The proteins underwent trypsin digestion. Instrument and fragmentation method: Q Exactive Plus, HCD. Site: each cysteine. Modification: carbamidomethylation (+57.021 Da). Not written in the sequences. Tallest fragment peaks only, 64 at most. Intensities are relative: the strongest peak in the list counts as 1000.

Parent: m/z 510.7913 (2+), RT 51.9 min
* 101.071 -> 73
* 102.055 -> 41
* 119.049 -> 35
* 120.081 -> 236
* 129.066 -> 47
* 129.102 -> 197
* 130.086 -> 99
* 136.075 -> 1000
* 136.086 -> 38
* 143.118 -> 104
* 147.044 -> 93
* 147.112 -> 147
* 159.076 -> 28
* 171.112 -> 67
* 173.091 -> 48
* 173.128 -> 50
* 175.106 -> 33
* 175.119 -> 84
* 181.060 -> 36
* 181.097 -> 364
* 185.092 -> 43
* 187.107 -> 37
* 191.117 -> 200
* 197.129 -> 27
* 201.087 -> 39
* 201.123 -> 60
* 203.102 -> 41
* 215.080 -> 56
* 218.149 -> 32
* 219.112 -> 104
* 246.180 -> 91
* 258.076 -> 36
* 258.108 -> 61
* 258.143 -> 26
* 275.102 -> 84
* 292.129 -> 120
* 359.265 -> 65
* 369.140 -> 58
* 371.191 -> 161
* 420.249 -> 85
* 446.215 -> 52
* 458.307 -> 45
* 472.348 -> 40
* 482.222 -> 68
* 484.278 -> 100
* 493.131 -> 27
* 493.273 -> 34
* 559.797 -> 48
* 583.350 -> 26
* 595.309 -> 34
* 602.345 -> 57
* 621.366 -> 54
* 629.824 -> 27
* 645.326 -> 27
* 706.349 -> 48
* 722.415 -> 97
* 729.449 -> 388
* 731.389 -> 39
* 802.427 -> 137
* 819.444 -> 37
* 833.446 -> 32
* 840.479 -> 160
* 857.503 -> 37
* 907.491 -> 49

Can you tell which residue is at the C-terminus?
Lysine, written K.

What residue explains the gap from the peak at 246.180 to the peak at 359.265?
Measured gap 113.085 versus residue mass 113.084: a match to leucine or isoleucine (L/I).

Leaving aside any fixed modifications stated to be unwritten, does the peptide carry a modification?
None to report.

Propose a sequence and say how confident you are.
YQGAELIVK
Reliability: 99%

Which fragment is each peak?
147.112 -> y1, 246.180 -> y2, 359.265 -> y3, 472.348 -> y4, 729.449 -> y7, 857.503 -> y8, 292.129 -> b2, 129.102 -> y1-H2O, 130.086 -> y1-NH3, 840.479 -> y8-NH3, 420.249 -> y8-H2O++, 275.102 -> b2-NH3, 258.108 -> internal-GAE, 371.191 -> internal-GAEL, 101.071 -> Q immonium, 102.055 -> E immonium, 136.075 -> Y immonium